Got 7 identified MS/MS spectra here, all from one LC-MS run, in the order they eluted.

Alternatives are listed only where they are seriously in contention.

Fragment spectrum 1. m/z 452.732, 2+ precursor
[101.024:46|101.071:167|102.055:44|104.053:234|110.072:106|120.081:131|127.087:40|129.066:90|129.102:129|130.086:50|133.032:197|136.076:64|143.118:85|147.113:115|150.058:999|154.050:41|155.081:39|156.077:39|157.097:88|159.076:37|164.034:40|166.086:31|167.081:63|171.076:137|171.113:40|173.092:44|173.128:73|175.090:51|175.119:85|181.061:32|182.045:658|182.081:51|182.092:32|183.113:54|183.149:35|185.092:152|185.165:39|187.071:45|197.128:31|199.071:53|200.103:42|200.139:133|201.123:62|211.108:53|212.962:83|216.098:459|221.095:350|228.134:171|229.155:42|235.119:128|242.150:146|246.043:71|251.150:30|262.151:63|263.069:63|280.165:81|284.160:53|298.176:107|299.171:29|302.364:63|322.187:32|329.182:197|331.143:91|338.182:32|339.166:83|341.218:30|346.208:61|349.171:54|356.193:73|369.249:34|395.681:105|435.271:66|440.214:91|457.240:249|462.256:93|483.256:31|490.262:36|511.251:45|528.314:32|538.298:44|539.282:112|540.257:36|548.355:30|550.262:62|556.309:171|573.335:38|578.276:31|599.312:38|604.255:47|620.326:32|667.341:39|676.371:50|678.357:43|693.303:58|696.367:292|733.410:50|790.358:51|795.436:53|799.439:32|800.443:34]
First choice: TNIQVQAM (0.99)
Observed mass: 903.449 Da; Order not fixed by the main ion series: T1-N2
Assignments:
101.071  imm. Q
104.053  imm. M
150.058  y1
199.071  b2-17
216.098  b2
221.095  y2
299.171  int VQA
329.182  b3
331.143  y3-18
341.218  int IQV
356.193  int NIQ
440.214  b4-17
457.240  b4
528.314  a5
538.298  b5-18
539.282  b5-17
556.309  b5
667.341  b6-17

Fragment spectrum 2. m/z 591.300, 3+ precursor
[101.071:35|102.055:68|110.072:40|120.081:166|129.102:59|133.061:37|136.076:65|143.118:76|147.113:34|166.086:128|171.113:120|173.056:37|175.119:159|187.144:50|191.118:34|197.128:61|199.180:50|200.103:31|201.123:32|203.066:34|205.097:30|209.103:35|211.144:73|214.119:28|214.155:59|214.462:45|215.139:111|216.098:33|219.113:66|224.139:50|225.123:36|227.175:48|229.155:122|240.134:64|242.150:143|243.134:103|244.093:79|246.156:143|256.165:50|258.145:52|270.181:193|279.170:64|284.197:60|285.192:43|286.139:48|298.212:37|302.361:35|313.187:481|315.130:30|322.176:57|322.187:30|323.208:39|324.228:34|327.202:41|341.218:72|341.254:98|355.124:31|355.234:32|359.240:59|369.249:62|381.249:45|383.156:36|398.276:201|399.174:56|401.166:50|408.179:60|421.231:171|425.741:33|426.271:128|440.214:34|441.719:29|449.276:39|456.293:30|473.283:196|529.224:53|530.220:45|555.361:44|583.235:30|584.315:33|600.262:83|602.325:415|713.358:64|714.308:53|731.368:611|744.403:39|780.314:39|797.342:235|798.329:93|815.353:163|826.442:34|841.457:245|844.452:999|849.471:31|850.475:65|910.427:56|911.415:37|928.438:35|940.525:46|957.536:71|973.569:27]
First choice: N(deam)GIDQANTILEENIAR (0.98)
Observed mass: 1770.878 Da; Order not fixed by the main ion series: N1-G2
Assignments:
101.071  imm. Q
102.055  imm. E
143.118  int GI-28
171.113  int GI
173.056  b2
175.119  y1
187.144  int TI-28
197.128  int TI-18
199.180  int IL-28
200.103  int QA
215.139  int TI
216.098  int NT
225.123  int LE-18
227.175  int IL
243.134  int LE
244.093  int DQ
246.156  y2
258.145  a3
286.139  b3
315.130  int DQA
359.240  y3
383.156  b4-18
401.166  b4
473.283  y4
529.224  b5
583.235  b6-17
584.315  y5-18
600.262  b6
602.325  y5
713.358  y6-18
714.308  b7
731.368  y6
797.342  b8-18
798.329  b8-17
815.353  b8
826.442  y7-18
844.452  y7
910.427  b9-18
911.415  b9-17
928.438  b9
957.536  y8

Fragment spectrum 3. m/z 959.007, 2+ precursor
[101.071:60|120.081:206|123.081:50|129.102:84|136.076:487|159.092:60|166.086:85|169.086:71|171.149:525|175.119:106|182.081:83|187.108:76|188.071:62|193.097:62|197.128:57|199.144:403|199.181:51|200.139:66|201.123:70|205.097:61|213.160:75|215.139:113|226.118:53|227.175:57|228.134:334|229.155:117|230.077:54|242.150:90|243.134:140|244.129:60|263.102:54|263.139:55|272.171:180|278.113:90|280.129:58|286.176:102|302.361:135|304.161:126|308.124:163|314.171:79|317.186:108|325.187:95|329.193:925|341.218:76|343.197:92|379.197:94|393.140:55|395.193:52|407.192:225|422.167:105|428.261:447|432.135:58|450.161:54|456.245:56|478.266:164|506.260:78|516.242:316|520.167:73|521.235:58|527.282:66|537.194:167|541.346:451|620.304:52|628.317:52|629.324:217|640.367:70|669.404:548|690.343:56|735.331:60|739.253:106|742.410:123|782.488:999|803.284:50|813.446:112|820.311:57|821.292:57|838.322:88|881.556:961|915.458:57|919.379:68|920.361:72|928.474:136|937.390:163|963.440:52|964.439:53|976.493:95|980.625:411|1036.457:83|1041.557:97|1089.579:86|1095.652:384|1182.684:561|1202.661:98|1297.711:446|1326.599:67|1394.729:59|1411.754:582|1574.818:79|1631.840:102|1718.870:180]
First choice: VVSGYNDSDVVLQIVGPR (0.99)
Observed mass: 1915.999 Da; Order not fixed by the main ion series: none
Assignments:
101.071  imm. Q
136.076  imm. Y
171.149  a2
175.119  y1
187.108  int VS
199.144  b2
213.160  int VL
226.118  int VSG-18
230.077  int ND
242.150  int LQ
244.129  int VSG
272.171  y2
278.113  int YN
286.176  b3
308.124  int SGY
314.171  int DVV
325.187  b4-18
329.193  y3
341.218  int VLQ
343.197  b4
393.140  int YND
407.192  int VSGY
422.167  int SGYN
428.261  y4
432.135  int NDSD
450.161  int GYND
478.266  a5
506.260  b5
541.346  y5
620.304  b6
669.404  y6
735.331  b7
782.488  y7
881.556  y8
919.379  b9-18
920.361  b9-17
937.390  b9
980.625  y9
1036.457  b10
1095.652  y10
1182.684  y11
1297.711  y12
1394.729  y13-17
1411.754  y13
1574.818  y14
1631.840  y15
1718.870  y16

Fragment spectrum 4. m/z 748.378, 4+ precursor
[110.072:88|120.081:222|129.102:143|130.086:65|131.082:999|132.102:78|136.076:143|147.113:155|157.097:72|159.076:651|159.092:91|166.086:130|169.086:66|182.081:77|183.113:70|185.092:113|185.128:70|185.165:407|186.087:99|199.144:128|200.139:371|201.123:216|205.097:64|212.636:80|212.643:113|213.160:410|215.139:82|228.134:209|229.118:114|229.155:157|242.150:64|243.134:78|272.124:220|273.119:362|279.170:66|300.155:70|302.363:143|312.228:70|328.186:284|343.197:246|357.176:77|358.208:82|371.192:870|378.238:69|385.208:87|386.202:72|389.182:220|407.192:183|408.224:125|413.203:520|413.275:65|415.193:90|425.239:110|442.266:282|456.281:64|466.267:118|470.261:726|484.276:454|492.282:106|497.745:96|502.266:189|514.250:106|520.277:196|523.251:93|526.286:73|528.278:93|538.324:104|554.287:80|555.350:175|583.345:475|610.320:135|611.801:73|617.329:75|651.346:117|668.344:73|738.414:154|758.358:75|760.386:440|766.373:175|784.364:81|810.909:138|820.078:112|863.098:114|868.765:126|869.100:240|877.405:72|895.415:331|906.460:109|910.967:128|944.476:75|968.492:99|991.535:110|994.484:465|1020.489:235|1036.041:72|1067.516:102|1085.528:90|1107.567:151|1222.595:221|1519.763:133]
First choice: SANLEQFEHISLTPSLDIVEDKDNFK with an M+1 precursor (0.99)
Observed mass: 2989.483 Da (M+1 peak); Order not fixed by the main ion series: S1-A2, E5-E8, H9-I10, S11-L12, P14-S15, N24-F25
Assignments:
110.072  imm. H
120.081  imm. F
129.102  y1-18
130.086  y1-17
131.082  a2
147.113  y1
159.076  b2
273.119  b3
328.186  int DIV
357.176  int NLE
358.208  a4
371.192  int LEQ
386.202  b4
408.224  y3
413.203  int PSLD
497.745  y8^2
523.251  y4
526.286  int PSLDI
554.287  y9^2
611.801  y10^2
651.346  y5
668.344  y11^2
760.386  y13^2
766.373  y6
810.909  y14^2
868.765  y22^3
869.100  y22^3 isotope
877.405  y7-18
895.415  y7
906.460  y23^3
910.967  y16^2
944.476  y24^3
994.484  y8
1036.041  y18^2
1107.567  y9
1222.595  y10
1519.763  y13

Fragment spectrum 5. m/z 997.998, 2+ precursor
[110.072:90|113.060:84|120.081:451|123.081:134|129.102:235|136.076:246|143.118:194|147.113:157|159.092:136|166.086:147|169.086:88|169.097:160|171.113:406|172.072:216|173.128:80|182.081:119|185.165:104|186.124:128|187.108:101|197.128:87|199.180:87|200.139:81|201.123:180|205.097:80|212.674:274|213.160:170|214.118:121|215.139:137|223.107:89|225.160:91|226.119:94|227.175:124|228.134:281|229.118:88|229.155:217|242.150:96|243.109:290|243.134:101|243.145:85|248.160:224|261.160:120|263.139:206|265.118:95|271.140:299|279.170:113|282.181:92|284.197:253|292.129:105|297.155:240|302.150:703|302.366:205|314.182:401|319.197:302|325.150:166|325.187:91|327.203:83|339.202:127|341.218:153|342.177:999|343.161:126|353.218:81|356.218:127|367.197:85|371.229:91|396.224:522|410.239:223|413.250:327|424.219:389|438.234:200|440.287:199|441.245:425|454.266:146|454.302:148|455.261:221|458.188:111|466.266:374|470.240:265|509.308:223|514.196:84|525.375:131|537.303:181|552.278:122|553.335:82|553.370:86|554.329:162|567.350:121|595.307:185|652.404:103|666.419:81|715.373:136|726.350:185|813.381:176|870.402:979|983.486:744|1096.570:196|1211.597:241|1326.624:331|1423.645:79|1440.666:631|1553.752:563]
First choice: VAGNVLNDDILGSMEFATK with an M+1 precursor (0.99)
Observed mass: 1993.981 Da (M+1 peak); Order not fixed by the main ion series: V1-A2
Assignments:
120.081  imm. F
129.102  y1-18
143.118  a2
147.113  y1
171.113  b2
172.072  int GN
185.165  int VL-28
186.124  int NV-28
199.180  int IL-28
200.139  a3
201.123  int DI-28
213.160  int VL
214.118  int NV
227.175  int IL
228.134  b3
229.118  int DI
243.109  int AGN
248.160  y2
271.140  int GNV
284.197  int ILG
314.182  a4
319.197  y3
325.150  b4-17
327.203  int NVL
342.177  b4
343.161  int LND
371.229  int ILGS
413.250  a5
424.219  b5-17
441.245  b5
458.188  int LNDD
466.266  y4
537.303  b6-17
554.329  b6
595.307  y5
726.350  y6
813.381  y7
870.402  y8
983.486  y9
1096.570  y10
1211.597  y11
1326.624  y12
1423.645  y13-17
1440.666  y13
1553.752  y14

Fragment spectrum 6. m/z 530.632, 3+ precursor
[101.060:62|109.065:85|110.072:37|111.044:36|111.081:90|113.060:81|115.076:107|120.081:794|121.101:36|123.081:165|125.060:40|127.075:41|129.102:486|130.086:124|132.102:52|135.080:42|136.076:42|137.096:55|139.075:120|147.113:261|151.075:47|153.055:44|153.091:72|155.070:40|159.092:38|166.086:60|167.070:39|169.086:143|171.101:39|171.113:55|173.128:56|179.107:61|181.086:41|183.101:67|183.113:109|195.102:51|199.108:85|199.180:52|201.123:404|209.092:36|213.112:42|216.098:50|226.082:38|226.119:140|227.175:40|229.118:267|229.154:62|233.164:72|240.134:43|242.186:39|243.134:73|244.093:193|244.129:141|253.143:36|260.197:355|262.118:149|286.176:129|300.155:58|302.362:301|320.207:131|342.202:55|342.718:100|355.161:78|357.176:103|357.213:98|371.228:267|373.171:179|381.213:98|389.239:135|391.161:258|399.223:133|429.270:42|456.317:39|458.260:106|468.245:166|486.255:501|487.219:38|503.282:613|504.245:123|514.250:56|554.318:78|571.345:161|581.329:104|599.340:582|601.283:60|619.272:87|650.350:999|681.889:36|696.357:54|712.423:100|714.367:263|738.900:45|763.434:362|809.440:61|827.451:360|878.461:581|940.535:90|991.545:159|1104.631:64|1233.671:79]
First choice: IDKEILDLFNELK (0.99)
Observed mass: 1588.874 Da; Order not fixed by the main ion series: none
Assignments:
120.081  imm. F
129.102  y1-18
130.086  y1-17
147.113  y1
199.180  int IL-28
201.123  a2
216.098  int NE-28
226.082  int NE-18
227.175  int IL
229.118  b2
242.186  y2-18
243.134  int EI
244.093  int NE
244.129  int DK
260.197  y2
262.118  int FN
342.202  int ILD
355.161  int DKE-18
357.176  int NEL
357.213  b3
371.228  y3-18
373.171  int DKE
389.239  y3
391.161  int FNE
458.260  a4
468.245  b4-18
486.255  b4
503.282  y4
504.245  int LFNE
571.345  a5
581.329  b5-18
599.340  b5
650.350  y5
712.423  b6
738.900  y12^2
763.434  y6
809.440  b7-18
827.451  b7
878.461  y7
940.535  b8
991.545  y8
1104.631  y9
1233.671  y10

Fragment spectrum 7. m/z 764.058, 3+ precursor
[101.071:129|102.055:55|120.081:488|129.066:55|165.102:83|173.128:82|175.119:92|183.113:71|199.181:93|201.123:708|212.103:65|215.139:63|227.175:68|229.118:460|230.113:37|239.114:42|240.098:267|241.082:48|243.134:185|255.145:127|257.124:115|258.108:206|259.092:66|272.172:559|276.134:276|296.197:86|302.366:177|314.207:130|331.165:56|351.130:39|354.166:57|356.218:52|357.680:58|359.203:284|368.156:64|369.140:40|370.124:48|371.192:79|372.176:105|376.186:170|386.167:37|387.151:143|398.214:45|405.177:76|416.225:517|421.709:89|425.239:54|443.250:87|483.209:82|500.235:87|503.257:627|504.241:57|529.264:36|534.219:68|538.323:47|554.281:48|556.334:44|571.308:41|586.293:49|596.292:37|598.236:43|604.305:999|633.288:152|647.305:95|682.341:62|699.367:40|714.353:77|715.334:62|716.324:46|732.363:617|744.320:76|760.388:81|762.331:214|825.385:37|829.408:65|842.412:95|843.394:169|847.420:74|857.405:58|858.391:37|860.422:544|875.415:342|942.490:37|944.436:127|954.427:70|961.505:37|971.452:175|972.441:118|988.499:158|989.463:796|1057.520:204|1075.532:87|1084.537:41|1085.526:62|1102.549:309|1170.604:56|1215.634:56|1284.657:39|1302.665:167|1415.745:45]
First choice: DLFQEELISLIEQQTSGSPR (0.99)
Observed mass: 2289.152 Da; Order not fixed by the main ion series: D1-L2
Assignments:
101.071  imm. Q
102.055  imm. E
120.081  imm. F
175.119  y1
199.181  int LI-28
201.123  a2
212.103  int QT-18
215.139  int EL-28
227.175  int LI
229.118  b2
230.113  int QT
240.098  int QE-18
241.082  int EE-18
243.134  int EL
255.145  y2-17
257.124  int QQ
258.108  int QE
259.092  int EE
272.172  y2
276.134  int FQ
296.197  int LIS-18
314.207  int LIS
354.166  int EEL-18
356.218  int ELI
357.680  y7-18^2
359.203  y3
368.156  int EQQ-18
369.140  int QEE-18
371.192  int IEQ
372.176  int EEL
376.186  b3
386.167  int EQQ
387.151  int QEE
398.214  y4-18
405.177  int FQE
416.225  y4
421.709  y8-18^2
443.250  int ELIS
500.235  int QEEL
503.257  y5
504.241  b4
534.219  int FQEE
586.293  y6-18
604.305  y6
633.288  b5
699.367  y13-18^2
714.353  y7-18
715.334  y7-17
732.363  y7
744.320  b6-18
762.331  b6
842.412  y8-18
843.394  y8-17
847.420  a7
857.405  b7-18
858.391  b7-17
860.422  y8
875.415  b7
971.452  y9-18
972.441  y9-17
988.499  b8
989.463  y9
1057.520  b9-18
1075.532  b9
1084.537  y10-18
1085.526  y10-17
1102.549  y10
1170.604  b10-18
1215.634  y11
1302.665  y12
1415.745  y13

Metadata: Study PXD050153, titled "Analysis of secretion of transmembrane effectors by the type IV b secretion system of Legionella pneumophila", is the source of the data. The sample comes from Legionella pneumophila. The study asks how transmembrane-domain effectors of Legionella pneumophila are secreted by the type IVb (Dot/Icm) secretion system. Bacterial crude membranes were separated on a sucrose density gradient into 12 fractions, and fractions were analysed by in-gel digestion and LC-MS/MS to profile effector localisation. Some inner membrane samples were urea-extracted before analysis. Peptides were generated by digestion with trypsin. Instrument = Q Exactive; fragmentation = HCD.